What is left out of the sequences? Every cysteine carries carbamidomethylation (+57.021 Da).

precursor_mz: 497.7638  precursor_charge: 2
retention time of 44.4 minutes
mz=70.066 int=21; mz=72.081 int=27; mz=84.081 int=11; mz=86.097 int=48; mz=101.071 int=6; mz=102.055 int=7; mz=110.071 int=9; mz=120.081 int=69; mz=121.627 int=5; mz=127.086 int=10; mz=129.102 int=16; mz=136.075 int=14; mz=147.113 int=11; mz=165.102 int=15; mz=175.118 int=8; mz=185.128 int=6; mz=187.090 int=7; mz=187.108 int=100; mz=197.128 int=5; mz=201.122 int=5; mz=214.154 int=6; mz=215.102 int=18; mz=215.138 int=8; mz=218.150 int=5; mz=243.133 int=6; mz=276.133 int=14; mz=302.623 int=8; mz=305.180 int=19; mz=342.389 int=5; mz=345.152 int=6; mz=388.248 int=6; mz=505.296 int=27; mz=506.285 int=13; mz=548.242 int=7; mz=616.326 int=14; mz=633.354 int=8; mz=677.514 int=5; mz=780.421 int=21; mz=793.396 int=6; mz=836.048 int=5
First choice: DVFQSISAK (high, 99%)
Mods: none; Molecular formula: C44H71N11O15; Error: -0.1 ppm; Bonds covered: 6 of 8; Protein's organism: Aspergillus brasiliensis
Peak identities:
- immonium V, 72.081
- immonium K-NH3, 84.081
- immonium L/I, 86.097
- immonium Q, 101.071
- immonium F, 120.081
- y1-H2O, 129.102
- y1, 147.113
- a2, 187.108
- y2-NH3, 201.122
- b2, 215.102
- y2, 218.150
- internal FQ, 276.133
- y3, 305.180
- y5, 505.296
- y6-NH3, 616.326
- y6, 633.354
- y7, 780.421

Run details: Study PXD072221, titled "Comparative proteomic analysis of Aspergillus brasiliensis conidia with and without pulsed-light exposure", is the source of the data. The sample originates from Aspergillus brasiliensis CBS 101740. Shotgun proteomics compared Aspergillus brasiliensis conidia exposed to a high-fluence pulsed-light treatment (xenon lamp) with untreated conidia, to assess molecular alterations such as oxidative damage. Four biological replicates per condition, label-free. Sample details: strain: CBS 101740; material: conidia; treatment: untreated control; dose: 0 J/cm2. The proteins were cleaved with trypsin. MS used: Q Exactive HF.